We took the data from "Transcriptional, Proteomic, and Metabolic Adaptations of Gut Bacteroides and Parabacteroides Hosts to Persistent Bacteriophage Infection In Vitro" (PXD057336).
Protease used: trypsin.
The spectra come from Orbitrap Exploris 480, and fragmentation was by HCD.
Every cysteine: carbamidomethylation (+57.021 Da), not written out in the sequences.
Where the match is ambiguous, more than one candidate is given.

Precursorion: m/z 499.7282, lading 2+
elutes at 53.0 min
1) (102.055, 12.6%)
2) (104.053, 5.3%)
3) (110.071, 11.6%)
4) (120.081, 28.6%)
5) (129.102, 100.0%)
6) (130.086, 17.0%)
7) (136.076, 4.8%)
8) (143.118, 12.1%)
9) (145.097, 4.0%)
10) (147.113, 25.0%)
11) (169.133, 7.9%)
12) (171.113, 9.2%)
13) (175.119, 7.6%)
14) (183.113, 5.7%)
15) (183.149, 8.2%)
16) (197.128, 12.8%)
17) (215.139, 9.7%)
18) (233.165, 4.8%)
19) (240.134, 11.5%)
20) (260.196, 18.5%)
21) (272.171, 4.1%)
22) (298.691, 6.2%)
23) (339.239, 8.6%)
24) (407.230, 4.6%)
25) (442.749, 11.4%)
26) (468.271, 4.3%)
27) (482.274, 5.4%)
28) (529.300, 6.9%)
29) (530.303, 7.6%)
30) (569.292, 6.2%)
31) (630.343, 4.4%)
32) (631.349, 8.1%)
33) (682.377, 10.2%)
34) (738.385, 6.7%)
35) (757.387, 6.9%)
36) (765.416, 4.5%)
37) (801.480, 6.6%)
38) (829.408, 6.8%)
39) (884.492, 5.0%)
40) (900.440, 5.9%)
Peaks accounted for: 147.113 [y1 +K] | 129.102 [y1-H2O] | 130.086 [y1-NH3] | 102.055 [a1] | 215.139 [a2] | 104.053 [Imm-M] | 120.081 [Imm-F]
Candidates, best first: {"ELEADFM(+15.99)K": 0.60}